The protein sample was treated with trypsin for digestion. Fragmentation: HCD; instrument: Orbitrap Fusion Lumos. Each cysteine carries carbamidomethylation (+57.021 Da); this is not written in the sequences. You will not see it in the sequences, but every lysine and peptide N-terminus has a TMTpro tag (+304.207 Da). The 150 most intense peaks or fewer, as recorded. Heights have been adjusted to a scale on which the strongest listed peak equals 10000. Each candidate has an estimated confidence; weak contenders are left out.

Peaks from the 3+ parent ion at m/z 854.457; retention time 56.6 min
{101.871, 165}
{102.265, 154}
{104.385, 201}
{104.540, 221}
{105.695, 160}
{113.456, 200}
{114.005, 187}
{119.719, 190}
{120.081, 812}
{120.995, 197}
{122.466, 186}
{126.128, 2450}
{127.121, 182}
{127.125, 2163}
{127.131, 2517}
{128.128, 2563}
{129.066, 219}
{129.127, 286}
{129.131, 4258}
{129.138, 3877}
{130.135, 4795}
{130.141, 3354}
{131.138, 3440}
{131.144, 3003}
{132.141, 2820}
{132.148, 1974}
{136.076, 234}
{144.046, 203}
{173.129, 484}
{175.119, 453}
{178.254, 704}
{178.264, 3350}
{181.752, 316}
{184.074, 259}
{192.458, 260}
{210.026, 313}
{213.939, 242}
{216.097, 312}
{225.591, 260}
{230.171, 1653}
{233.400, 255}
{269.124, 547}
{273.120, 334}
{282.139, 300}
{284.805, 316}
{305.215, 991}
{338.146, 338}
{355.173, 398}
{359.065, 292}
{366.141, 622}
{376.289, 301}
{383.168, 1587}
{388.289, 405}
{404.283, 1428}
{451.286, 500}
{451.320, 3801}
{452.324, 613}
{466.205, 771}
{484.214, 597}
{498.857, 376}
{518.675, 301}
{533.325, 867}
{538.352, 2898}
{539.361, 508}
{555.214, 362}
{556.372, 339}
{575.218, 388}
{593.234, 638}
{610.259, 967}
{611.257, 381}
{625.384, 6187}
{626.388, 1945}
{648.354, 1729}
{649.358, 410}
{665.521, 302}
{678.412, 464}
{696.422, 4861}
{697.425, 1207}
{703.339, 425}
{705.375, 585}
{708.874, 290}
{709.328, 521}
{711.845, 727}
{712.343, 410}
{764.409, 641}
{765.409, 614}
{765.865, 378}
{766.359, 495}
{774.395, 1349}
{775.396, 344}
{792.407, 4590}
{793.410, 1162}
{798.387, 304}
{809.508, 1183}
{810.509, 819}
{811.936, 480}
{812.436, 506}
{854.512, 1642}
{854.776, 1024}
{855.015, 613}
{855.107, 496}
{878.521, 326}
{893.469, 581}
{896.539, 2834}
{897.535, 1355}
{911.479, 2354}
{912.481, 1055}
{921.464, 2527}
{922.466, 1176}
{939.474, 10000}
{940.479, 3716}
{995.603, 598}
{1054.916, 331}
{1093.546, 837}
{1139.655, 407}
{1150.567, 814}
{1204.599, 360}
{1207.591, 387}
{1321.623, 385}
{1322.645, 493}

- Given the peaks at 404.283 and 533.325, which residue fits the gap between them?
  Observed difference: 129.042. Matching residue: glutamate (E). Residue mass: 129.043.

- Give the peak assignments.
  y1 at 451.320 | y2 at 538.352 | y3 at 625.384 | y4 at 696.422 | y5 at 809.508 | y6 at 896.539 | y7 at 995.603 | y9 at 1139.655 | y15++ at 811.936 | b1 at 404.283 | b2 at 533.325 | b3 at 648.354 | b4 at 705.375 | b5 at 792.407 | b6 at 939.474 | b8 at 1093.546 | b9 at 1150.567 | b10 at 1207.591 | b11 at 1321.623 | y4-H2O at 678.412 | y6-H2O at 878.521 | b5-H2O at 774.395 | b6-H2O at 921.464 | a1 at 376.289 | a5 at 764.409 | a6 at 911.479 | NT internal at 216.097 | PGGG internal at 269.124 | GNT internal at 273.120 | PGGGN internal at 383.168 | PGGGNT internal at 484.214 | imm F at 120.081 | tag ion at 305.215 | tag reporter at 126.128 | tag reporter at 127.121 | tag reporter at 127.125 | tag reporter at 127.131 | tag reporter at 128.128 | tag reporter at 129.127 | tag reporter at 129.131 | tag reporter at 129.138 | tag reporter at 130.135 | tag reporter at 130.141 | tag reporter at 131.138 | tag reporter at 131.144 | tag reporter at 132.141 | tag reporter at 132.148 | y1 isotope at 452.324 | y2 isotope at 539.361 | y3 isotope at 626.388 | b3 isotope at 649.358 | y4 isotope at 697.425 | a5 isotope at 765.409 | b5-H2O isotope at 775.396 | b5 isotope at 793.410 | y5 isotope at 810.509 | y15++ isotope at 812.436 | y6 isotope at 897.535 | a6 isotope at 912.481 | b6-H2O isotope at 922.466 | b6 isotope at 940.479

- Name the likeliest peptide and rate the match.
  VEDGSFPGGGNTGSVSLASSK (confidence 90%)